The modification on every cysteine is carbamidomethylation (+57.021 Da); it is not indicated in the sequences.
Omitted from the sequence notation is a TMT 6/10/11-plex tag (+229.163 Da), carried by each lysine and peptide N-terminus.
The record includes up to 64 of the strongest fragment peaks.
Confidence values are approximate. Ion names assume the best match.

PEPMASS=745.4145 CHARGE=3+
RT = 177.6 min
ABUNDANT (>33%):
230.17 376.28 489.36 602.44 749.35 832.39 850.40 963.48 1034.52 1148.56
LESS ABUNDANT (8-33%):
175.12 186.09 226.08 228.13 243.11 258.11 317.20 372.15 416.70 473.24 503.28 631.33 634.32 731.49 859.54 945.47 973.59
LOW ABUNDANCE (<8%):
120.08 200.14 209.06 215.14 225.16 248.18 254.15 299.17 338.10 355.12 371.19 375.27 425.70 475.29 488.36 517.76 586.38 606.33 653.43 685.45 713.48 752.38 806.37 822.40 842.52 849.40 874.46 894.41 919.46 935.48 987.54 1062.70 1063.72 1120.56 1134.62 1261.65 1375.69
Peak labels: y1 +K at 376.28; y2 +I at 489.36; y3 +L at 602.44; y4 +E at 731.49; y5 +Q at 859.54; y6 +N at 973.59; b1 +S at 317.20; b2 +W at 503.28; b3 +M at 634.32; b4 +D at 749.35; b5 +T at 850.40; b6 +I at 963.48; b7 +A at 1034.52; b8 +N at 1148.56; b9 +I at 1261.65; b10 +N at 1375.69; y4-H2O at 713.48; y5-NH3 at 842.52; b5-H2O at 832.39; b6-H2O at 945.47; a2 at 475.29; a3 at 606.33; a5 at 822.40; a6 at 935.48; a8 at 1120.56; internal-AN at 186.09; internal-NI-CO at 200.14; internal-TI at 215.14; internal-NI at 228.13; internal-NQ at 243.11; internal-QE at 258.11; internal-IAN at 299.17; internal-QEL at 371.19; internal-NQE at 372.15; intact tag at 230.17
Peptide candidates: {"SWMDTIANINQELIK": "99%"}
Molecular formula: C94[13C]8H166N22[15N]2O29S
Backbone bonds with an ion: 14 of 14
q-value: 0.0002
Source protein: F-box only protein 38 (FBXO38, Q6PIJ6)
Position in protein: 1047-1061
Precursor neutral mass: 2233.222 Da

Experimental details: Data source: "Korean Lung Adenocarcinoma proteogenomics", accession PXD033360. The sample was taken from Homo sapiens. Digest: trypsin. Mass spectrometer Q Exactive, fragmentation HCD.